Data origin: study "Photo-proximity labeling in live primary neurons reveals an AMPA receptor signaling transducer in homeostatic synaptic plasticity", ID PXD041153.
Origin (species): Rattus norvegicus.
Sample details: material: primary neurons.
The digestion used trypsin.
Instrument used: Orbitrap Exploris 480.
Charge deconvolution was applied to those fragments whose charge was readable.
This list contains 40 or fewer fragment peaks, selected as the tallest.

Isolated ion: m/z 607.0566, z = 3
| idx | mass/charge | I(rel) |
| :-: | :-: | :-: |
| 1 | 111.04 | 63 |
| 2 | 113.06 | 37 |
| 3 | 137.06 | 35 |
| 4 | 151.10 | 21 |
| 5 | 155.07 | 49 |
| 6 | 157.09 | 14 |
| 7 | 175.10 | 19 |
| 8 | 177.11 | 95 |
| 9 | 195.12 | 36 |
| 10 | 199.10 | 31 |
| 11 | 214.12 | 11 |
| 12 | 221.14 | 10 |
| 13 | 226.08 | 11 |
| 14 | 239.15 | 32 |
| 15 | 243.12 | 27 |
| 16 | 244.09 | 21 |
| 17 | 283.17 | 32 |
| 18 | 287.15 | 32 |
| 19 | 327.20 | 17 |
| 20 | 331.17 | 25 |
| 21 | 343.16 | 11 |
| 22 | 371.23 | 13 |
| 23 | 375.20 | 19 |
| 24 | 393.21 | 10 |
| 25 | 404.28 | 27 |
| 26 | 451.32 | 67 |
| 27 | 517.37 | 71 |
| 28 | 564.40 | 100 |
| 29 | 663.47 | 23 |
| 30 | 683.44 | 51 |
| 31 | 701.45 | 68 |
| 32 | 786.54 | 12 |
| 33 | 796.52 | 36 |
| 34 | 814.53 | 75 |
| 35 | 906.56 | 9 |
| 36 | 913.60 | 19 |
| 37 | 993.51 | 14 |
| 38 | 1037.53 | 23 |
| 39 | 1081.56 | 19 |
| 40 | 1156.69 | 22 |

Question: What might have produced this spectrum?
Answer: (tmtpro)-VLPSIVNEVLK(tmtpro) [confident]

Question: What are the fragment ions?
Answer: 214.12 int VN, 226.08 int NE-H2O, 244.09 int NE, 327.20 int IVN, 343.16 int VNE, 404.28 b1, 451.32 y1, 517.37 b2, 564.40 y2, 663.47 y3, 683.44 b4-H2O, 701.45 b4, 786.54 a5, 796.52 b5-H2O, 814.53 b5, 906.56 y5, 913.60 b6, 1156.69 b8

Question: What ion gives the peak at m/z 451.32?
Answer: The peak at m/z 451.32 is y1: the last residue (K), charge 1+.